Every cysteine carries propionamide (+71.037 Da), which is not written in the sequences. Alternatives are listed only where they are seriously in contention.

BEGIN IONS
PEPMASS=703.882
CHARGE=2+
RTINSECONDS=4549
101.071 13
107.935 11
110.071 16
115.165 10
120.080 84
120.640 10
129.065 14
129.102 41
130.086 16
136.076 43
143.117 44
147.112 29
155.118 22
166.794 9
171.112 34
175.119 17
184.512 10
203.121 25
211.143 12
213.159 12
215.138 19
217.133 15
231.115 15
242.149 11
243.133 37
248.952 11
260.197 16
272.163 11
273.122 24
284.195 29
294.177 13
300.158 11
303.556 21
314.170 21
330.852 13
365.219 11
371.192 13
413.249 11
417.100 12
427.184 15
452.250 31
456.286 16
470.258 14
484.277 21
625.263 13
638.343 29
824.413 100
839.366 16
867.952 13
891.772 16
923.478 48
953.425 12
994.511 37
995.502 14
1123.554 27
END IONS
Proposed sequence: GIIEAVGESVSAFK
Posterior probability: 0.99
Mods: none; Theoretical neutral mass: 1405.7453 Da; Bonds covered: 10 of 13; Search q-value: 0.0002; Protein: Zeta-crystallin (CRYZ, O97764); Residues: 75-88; Measured neutral mass: 1405.749 Da; Specificity: one end was not made by the enzyme; Residues whose order the peaks leave open: G1-I2, G7-E8, S9-V10
Peak identities: 147.112 y_1 +K | 294.177 y_2 +F | 365.219 y_3 +A | 452.250 y_4 +S | 638.343 y_6 +SV | 824.413 y_8 +GE | 923.478 y_9 +V | 994.511 y_10 +A | 1123.554 y_11 +E | 171.112 b_2 +GI | 284.195 b_3 +I | 484.277 b_5 +EA | 129.102 y_1-H2O | 130.086 y_1-NH3 | 143.117 a_2 | 215.138 int(IE-CO) | 243.133 int(IE) | 314.170 int(IEA) | 120.080 Imm-F

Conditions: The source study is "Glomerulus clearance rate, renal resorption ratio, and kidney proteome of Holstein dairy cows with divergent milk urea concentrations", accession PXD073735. Taxonomy: Bos taurus. Experimental condition: strain: German Holstein; material: kidney cortex and medulla; medium: total mixed ration, 15% crude protein. Proteolysis: trypsin. Mass spectrometer used: Q Exactive HF.